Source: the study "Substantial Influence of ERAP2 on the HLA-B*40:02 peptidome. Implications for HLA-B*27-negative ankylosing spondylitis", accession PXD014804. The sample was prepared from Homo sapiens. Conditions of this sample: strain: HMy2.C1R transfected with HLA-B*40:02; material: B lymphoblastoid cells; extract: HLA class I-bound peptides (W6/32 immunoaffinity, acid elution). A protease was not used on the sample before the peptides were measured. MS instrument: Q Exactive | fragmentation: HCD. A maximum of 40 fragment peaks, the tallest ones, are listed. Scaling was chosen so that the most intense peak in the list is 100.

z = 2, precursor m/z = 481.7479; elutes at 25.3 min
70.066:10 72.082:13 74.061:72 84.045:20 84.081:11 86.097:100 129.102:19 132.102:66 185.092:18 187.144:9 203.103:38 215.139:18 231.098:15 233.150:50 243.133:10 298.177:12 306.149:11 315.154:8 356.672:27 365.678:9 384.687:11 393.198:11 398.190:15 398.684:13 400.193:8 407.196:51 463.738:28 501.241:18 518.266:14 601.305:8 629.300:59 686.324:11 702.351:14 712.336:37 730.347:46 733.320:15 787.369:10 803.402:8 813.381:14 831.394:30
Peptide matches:
1) RENTQTTI, confident, 99%
Modified residues: none; Elemental formula: C38H67N13O16; Calculated monoisotopic mass: 961.4829 Da; Bonds covered: 5 of 7; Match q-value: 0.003; From protein: Heterogeneous nuclear ribonucleoprotein K (HNRNPK, P61978); Residues: 171-178; Protein's organism: Homo sapiens; Neutral mass: 961.481 Da
Identified fragments: 74.06 (Imm-T), 84.05 (Imm-E-18), 86.10 (Imm-L/I), 132.10 (y1), 185.09 (int TT-18), 203.10 (int TT), 215.14 (y2-18), 233.15 (y2), 306.15 (b5-18(2+)), 315.15 (b5(2+)), 356.67 (b6-18(2+)), 365.68 (b6(2+)), 400.19 (b3), 407.20 (b7-18(2+)), 501.24 (b4), 601.31 (a5), 629.30 (b5), 702.35 (a6), 712.34 (b6-18), 730.35 (b6), 803.40 (a7), 813.38 (b7-18), 831.39 (b7)